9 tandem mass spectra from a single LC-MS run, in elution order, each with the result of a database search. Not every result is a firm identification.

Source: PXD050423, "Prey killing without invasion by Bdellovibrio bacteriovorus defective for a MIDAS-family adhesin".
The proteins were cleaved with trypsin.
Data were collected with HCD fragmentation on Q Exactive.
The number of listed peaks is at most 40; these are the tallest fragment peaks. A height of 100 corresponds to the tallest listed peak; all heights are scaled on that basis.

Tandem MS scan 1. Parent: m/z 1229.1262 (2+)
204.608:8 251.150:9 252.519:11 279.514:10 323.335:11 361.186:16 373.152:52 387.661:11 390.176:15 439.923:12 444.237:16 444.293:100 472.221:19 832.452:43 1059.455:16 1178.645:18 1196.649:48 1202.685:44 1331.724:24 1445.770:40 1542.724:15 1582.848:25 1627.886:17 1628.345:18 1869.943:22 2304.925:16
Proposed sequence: QFNVVSEAHNEGTIVSVSDGVIR
How sure: high, 90%
Precursor mass error: +3.4 ppm | Bond coverage: 8 of 22 | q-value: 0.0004 | Observed mass: 2456.238 Da
Peaks accounted for:
204.608 8 unknown
251.150 9 unknown
252.519 11 unknown
279.514 10 unknown
323.335 11 unknown
361.186 16 unknown
373.152 52 b3-NH3
387.661 11 unknown
390.176 15 b3
439.923 12 unknown
444.237 16 unknown
444.293 100 y4
472.221 19 b4-NH3
832.452 43 y8
1059.455 16 unknown
1178.645 18 unknown
1196.649 48 unknown
1202.685 44 y12
1331.724 24 y13
1445.770 40 y14
1542.724 15 unknown
1582.848 25 y15
1627.886 17 unknown
1628.345 18 unknown
1869.943 22 y18
2304.925 16 unknown

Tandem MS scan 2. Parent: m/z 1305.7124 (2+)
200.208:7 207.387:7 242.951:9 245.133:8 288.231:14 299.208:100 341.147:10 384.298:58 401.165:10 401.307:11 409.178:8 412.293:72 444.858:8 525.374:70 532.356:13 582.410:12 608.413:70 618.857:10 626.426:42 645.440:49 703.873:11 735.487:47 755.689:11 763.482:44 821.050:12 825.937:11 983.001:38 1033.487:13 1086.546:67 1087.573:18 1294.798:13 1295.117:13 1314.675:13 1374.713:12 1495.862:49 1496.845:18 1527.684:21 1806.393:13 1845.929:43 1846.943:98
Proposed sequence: no reliable match
Observed mass: 2609.410 Da

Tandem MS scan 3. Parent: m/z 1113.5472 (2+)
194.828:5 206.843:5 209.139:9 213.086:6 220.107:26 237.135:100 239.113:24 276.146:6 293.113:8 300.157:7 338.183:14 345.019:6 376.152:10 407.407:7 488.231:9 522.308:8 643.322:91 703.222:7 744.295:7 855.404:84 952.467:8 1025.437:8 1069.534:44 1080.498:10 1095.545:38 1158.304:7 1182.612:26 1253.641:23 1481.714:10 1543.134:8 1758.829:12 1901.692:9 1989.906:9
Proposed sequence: VHTEYNNNALTLPDYFTGR selected as M+1
How sure: high, 85%
Alternatives: something unlisted, very low, 15%
Bond coverage: 9 of 18 | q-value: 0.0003 | Observed mass: 2225.080 Da (M+1 peak)
Peaks accounted for:
194.828 5 unknown
206.843 5 unknown
209.139 9 a2
213.086 6 int PD
220.107 26 unknown
237.135 100 b2
239.113 24 int HT
276.146 6 unknown
293.113 8 int EY
300.157 7 unknown
338.183 14 b3
345.019 6 unknown
376.152 10 int PDY
407.407 7 unknown
488.231 9 unknown
522.308 8 unknown
643.322 91 y5
703.222 7 unknown
744.295 7 unknown
855.404 84 y7
952.467 8 unknown
1025.437 8 b9-H2O
1069.534 44 y9
1080.498 10 unknown
1095.545 38 unknown
1158.304 7 unknown
1182.612 26 y10
1253.641 23 y11
1481.714 10 y13
1543.134 8 unknown
1758.829 12 y15
1901.692 9 unknown
1989.906 9 unknown

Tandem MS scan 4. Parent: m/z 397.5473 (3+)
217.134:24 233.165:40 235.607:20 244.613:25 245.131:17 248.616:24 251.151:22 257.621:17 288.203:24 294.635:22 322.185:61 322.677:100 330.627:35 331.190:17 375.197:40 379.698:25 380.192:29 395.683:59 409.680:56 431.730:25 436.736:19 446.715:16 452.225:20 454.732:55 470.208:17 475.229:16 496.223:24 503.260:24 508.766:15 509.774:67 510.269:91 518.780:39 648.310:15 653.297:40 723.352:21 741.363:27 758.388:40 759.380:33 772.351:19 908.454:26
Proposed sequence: none found
Observed mass: 1189.620 Da

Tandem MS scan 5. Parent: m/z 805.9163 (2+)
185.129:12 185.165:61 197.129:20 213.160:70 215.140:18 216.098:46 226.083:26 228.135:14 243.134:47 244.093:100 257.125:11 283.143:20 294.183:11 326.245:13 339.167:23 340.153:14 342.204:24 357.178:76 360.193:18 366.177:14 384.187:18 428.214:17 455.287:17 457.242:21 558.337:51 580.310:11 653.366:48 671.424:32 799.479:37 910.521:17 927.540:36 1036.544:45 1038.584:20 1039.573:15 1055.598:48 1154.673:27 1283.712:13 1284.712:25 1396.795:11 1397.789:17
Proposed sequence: NEIAFPANTPVYFK
How sure: very high, 99%
Precursor mass error: +2.5 ppm | Bond coverage: 7 of 13 | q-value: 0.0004 | Observed mass: 1609.818 Da
Peaks accounted for:
185.129 12 unknown
185.165 61 unknown
197.129 20 unknown
213.160 70 unknown
215.140 18 unknown
216.098 46 a2
226.083 26 b2-H2O
228.135 14 unknown
243.134 47 unknown
244.093 100 b2
257.125 11 unknown
283.143 20 int PAN
294.183 11 y2
326.245 13 unknown
339.167 23 b3-H2O
340.153 14 b3-NH3
342.204 24 unknown
357.178 76 b3
360.193 18 int PVY
366.177 14 unknown
384.187 18 int PANT
428.214 17 b4
455.287 17 unknown
457.242 21 y3
558.337 51 unknown
580.310 11 int PANTPV
653.366 48 y5
671.424 32 unknown
799.479 37 unknown
910.521 17 unknown
927.540 36 unknown
1036.544 45 y9
1038.584 20 unknown
1039.573 15 unknown
1055.598 48 unknown
1154.673 27 unknown
1283.712 13 unknown
1284.712 25 unknown
1396.795 11 unknown
1397.789 17 unknown

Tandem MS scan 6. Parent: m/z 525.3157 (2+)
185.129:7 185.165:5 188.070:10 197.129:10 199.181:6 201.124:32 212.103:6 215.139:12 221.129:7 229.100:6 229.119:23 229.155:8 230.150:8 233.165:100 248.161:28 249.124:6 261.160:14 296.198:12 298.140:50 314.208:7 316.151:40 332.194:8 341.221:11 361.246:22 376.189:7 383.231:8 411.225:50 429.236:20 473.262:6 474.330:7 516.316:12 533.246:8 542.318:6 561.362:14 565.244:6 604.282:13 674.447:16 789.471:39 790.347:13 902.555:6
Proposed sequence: FIDLSLITK
How sure: very high, 99%
Precursor mass error: -0.0 ppm | Bond coverage: 7 of 8 | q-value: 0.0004 | Observed mass: 1048.617 Da
Peaks accounted for:
185.129 7 unknown
185.165 5 unknown
188.070 10 unknown
197.129 10 int IT-H2O
199.181 6 unknown
201.124 32 int LS
212.103 6 unknown
215.139 12 int IT
221.129 7 unknown
229.100 6 unknown
229.119 23 int ID
229.155 8 y4-NH3++
230.150 8 y2-H2O
233.165 100 a2
248.161 28 y2
249.124 6 unknown
261.160 14 b2
296.198 12 int LSL-H2O
298.140 50 int DLS-H2O
314.208 7 int LSL
316.151 40 int DLS
332.194 8 unknown
341.221 11 unknown
361.246 22 y3
376.189 7 b3
383.231 8 unknown
411.225 50 unknown
429.236 20 int IDLS
473.262 6 unknown
474.330 7 y4
516.316 12 precursor-H2O++
533.246 8 unknown
542.318 6 unknown
561.362 14 y5
565.244 6 unknown
604.282 13 unknown
674.447 16 y6
789.471 39 y7
790.347 13 unknown
902.555 6 y8

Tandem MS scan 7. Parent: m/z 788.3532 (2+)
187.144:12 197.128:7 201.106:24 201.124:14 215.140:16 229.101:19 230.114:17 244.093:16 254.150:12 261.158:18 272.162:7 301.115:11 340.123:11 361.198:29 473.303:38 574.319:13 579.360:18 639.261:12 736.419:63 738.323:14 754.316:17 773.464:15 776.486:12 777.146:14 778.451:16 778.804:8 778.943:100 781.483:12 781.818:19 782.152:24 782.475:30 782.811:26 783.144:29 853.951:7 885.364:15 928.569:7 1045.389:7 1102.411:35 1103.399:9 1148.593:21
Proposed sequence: DSHPMAVM(ox)C(cam)GITGAL
How sure: moderate, 70%
Alternatives: DSHPM(ox)AVMC(cam)GITGAL, very low, 10%; something unlisted, very low, 20%
Localization is not certain.
Observed mass: 1574.692 Da
Peaks accounted for for the first candidate:
187.144 12 unknown
197.128 7 unknown
201.106 24 unknown
201.124 14 unknown
215.140 16 unknown
229.101 19 unknown
230.114 17 unknown
244.093 16 unknown
254.150 12 unknown
261.158 18 unknown
272.162 7 unknown
301.115 11 unknown
340.123 11 b3
361.198 29 unknown
473.303 38 unknown
574.319 13 unknown
579.360 18 unknown
639.261 12 b6
736.419 63 unknown
738.323 14 b7
754.316 17 unknown
773.464 15 unknown
776.486 12 unknown
777.146 14 unknown
778.451 16 unknown
778.804 8 unknown
778.943 100 unknown
781.483 12 unknown
781.818 19 unknown
782.152 24 unknown
782.475 30 unknown
782.811 26 unknown
783.144 29 unknown
853.951 7 unknown
885.364 15 b8
928.569 7 unknown
1045.389 7 b9
1102.411 35 b10
1103.399 9 unknown
1148.593 21 unknown

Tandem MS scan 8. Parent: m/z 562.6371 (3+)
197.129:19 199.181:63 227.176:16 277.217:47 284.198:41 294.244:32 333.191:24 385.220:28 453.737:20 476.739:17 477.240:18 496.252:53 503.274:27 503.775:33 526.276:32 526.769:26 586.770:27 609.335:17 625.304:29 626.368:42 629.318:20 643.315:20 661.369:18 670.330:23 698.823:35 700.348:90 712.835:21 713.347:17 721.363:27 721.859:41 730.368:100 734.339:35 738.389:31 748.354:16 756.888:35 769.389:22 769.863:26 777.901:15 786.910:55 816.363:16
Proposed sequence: unidentified
Observed mass: 1684.889 Da

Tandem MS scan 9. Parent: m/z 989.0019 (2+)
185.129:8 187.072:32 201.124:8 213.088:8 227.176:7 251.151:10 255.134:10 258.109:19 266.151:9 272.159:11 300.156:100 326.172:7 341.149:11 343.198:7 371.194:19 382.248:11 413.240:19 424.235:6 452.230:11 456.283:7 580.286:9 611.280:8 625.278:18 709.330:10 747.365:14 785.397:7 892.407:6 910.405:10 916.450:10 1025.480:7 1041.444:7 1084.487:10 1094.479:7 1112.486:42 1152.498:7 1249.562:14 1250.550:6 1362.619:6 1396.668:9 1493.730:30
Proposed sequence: DALLAPPAWQEGGSMAHLL
How sure: high, 90%
Precursor mass error: +3.4 ppm | Bond coverage: 7 of 18 | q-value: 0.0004 | Observed mass: 1975.989 Da
Peaks accounted for:
185.129 8 int AL
187.072 32 b2
201.124 8 unknown
213.088 8 unknown
227.176 7 y2-H2O
251.151 10 int HL
255.134 10 unknown
258.109 19 int QE
266.151 9 int APP
272.159 11 a3
300.156 100 b3
326.172 7 unknown
341.149 11 unknown
343.198 7 unknown
371.194 19 unknown
382.248 11 y3
413.240 19 b4
424.235 6 unknown
452.230 11 int PPAW
456.283 7 unknown
580.286 9 int PPAWQ
611.280 8 unknown
625.278 18 unknown
709.330 10 int PPAWQE
747.365 14 y14++
785.397 7 y8
892.407 6 unknown
910.405 10 unknown
916.450 10 unknown
1025.480 7 y10-NH3
1041.444 7 unknown
1084.487 10 unknown
1094.479 7 unknown
1112.486 42 unknown
1152.498 7 unknown
1249.562 14 unknown
1250.550 6 unknown
1362.619 6 unknown
1396.668 9 y13
1493.730 30 y14